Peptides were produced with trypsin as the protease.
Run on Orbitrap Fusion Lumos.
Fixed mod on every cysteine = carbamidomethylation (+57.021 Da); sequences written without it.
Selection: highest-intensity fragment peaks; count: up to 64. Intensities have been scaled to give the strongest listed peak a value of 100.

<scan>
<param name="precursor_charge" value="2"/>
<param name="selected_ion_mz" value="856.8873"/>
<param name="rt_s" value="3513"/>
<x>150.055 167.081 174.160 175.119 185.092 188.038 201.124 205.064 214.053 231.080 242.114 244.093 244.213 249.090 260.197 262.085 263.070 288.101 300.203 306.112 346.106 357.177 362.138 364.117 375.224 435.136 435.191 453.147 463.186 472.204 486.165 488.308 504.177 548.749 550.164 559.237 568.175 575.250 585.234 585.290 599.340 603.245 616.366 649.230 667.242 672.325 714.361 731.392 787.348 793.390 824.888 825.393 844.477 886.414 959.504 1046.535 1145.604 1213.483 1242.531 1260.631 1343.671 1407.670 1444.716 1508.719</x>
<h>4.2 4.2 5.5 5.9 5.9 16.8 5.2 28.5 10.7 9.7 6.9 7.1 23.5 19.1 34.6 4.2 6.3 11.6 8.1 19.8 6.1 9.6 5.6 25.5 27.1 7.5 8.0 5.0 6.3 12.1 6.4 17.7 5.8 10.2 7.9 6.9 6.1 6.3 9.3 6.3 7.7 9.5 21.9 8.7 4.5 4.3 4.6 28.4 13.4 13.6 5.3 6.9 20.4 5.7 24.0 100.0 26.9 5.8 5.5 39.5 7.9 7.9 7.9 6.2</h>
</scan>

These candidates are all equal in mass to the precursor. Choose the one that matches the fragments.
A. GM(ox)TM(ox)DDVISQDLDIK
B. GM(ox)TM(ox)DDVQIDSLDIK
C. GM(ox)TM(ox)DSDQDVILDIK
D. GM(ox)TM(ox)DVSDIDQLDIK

Candidate D, GM(ox)TM(ox)DVSDIDQLDIK.

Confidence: 99%
Labelled peaks: 205.064 b2; 231.080 internal M(ox)T-H2O; 242.114 b3-CH4SO; 244.093 internal DQ; 249.090 internal M(ox)T; 260.197 y2; 263.070 internal M(ox)D; 288.101 b3-H2O; 306.112 b3; 346.106 internal TM(ox)D-H2O; 357.177 internal IDQ; 362.138 internal M(ox)DV; 364.117 internal TM(ox)D; 375.224 y3; 435.136 b4-H2O; 453.147 b4; 463.186 internal TM(ox)DV; 472.204 internal DIDQ; 488.308 y4; 504.177 b5-CH4SO; 550.164 b5-H2O; 568.175 b5; 599.340 y5-NH3; 603.245 b6-CH4SO; 616.366 y5; 649.230 b6-H2O; 667.242 b6; 714.361 y6-NH3; 731.392 y6; 824.888 precursor-CH4SO++; 825.393 precursor-CH4SO++ isotope; 844.477 y7; 959.504 y8; 1046.535 y9; 1145.604 y10; 1260.631 y11; 1343.671 y12-CH4SO; 1407.670 y12; 1444.716 y13-CH4SO; 1508.719 y13